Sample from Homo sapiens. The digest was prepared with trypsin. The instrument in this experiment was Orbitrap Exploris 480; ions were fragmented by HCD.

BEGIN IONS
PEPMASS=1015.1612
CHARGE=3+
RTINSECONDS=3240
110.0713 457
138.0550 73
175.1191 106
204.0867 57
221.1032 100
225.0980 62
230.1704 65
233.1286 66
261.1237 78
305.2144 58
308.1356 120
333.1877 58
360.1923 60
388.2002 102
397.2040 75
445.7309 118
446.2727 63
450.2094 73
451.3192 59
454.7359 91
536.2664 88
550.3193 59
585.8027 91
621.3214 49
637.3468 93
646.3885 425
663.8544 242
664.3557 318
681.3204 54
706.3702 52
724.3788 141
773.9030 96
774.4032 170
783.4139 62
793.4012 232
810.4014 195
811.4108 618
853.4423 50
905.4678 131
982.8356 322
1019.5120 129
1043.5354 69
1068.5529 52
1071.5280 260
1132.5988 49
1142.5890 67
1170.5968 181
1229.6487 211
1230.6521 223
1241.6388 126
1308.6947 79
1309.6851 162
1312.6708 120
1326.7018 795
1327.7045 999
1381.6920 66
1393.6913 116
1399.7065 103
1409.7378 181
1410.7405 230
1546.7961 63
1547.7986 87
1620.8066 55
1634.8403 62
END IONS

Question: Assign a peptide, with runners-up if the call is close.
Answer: [+304.2071]-GSTSSSPYVAASHT[+79.9663]PPINGSDSILGTR
Match probability: 99%

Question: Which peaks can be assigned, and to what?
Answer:
ion	m/z
immonium H	110.0713
y1	175.1191
internal SH	225.0980
internal PY-CO	233.1286
internal PY	261.1237
whole tag	305.2144
y3	333.1877
internal PYV	360.1923
y4	446.2727
b3	550.3193
b4	637.3468
y6	646.3885
y13(2+)	663.8544
y13(2+) isotope	664.3557
b5-H2O	706.3702
b5	724.3788
y15-H3PO4(2+)	773.9030
y15-H3PO4(2+) isotope	774.4032
a6	783.4139
b6-H2O	793.4012
b14-H3PO4(2+)	810.4014
b6	811.4108
y9	905.4678
y10	1019.5120
a8	1043.5354
b8	1071.5280
y11	1132.5988
b9	1170.5968
y12	1229.6487
y12 isotope	1230.6521
b10	1241.6388
y13-H2O	1308.6947
y13-NH3	1309.6851
b11	1312.6708
y13	1326.7018
y13 isotope	1327.7045
b12-H2O	1381.6920
b12	1399.7065
y14-H3PO4	1409.7378
y14-H3PO4 isotope	1410.7405
y15-H3PO4	1546.7961
y15-H3PO4 isotope	1547.7986

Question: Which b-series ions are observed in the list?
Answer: b3, b4, b5, b6, b8, b9, b10, b11 and b12.

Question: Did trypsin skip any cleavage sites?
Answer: There are none.

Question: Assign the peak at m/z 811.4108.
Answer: For m/z 811.4108, the assignment is b6: the first 6 residues (GSTSSS), charge 1+.